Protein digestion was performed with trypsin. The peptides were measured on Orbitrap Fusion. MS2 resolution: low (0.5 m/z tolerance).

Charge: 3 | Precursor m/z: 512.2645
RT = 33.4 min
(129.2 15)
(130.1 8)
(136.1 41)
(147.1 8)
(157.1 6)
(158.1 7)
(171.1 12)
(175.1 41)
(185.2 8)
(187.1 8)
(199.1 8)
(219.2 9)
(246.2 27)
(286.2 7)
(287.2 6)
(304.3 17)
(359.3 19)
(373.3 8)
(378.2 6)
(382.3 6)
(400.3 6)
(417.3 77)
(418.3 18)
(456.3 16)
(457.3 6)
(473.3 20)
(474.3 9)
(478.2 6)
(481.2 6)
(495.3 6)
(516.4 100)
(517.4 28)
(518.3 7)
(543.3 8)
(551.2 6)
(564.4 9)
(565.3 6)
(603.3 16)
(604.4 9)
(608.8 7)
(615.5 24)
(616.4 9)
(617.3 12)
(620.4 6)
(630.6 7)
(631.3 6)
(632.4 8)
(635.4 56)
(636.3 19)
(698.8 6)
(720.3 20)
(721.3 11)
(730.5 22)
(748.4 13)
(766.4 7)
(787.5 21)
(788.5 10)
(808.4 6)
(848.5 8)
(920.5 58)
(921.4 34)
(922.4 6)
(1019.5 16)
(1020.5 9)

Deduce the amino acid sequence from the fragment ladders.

The precursor ion at m/z 512.2645 carries charge 3+, so its neutral mass is 1533.772 Da.

y series, read from the C-terminus, beginning at water plus a proton (19.018):
y1 175.1: +156.1 = R
y2 304.3: +129.2 = E
y3 417.3: +113.0 = L/I
y4 516.4: +99.1 = V
y5 615.5: +99.1 = V
y6 730.5: +115.0 = D
y7 787.5: +57.0 = G
Whole peptide (MH+) minus the last y ion: 747.3 = a gap that this step does not resolve

Beginning at a proton (1.007), read the b ions from the N-terminus:
b 373.3: +372.3 = tentatively W + W
b 635.4: +262.1 = perhaps D + F, or D + M(+15.99), or M + M, or V + Y (order unknown)
b 748.4: +113.0 = L/I
b 920.5: +172.1 = perhaps A + T, or D + G (order unknown)
b 1019.5: +99.0 = V

Combined: <gap 372.3><gap 262.1>LGDVVLER. These steps give only the mass of each gap. I and L are not distinguished.

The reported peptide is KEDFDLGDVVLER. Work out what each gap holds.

372.3 = KED (calculated 372.164)
262.1 = FD (calculated 262.095)
Its calculated mass is 1533.767 Da, and the precursor gives 1533.772.

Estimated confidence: 99%
Annotated peaks:
157.1 → y1-H2O
158.1 → y1-NH3
175.1 → y1
187.1 → b3++
286.2 → y2-H2O
304.3 → y2
373.3 → b3
400.3 → y3-NH3
417.3 → y3
418.3 → y3 M+1
516.4 → y4
517.4 → y4 M+1
615.5 → y5
617.3 → b5-H2O
630.6 → y11-H2O++
635.4 → b5
636.3 → b5 M+1
730.5 → y6
748.4 → b6
787.5 → y7
788.5 → y7 M+1
920.5 → b8
921.4 → b8 M+1
1019.5 → b9
1020.5 → b9 M+1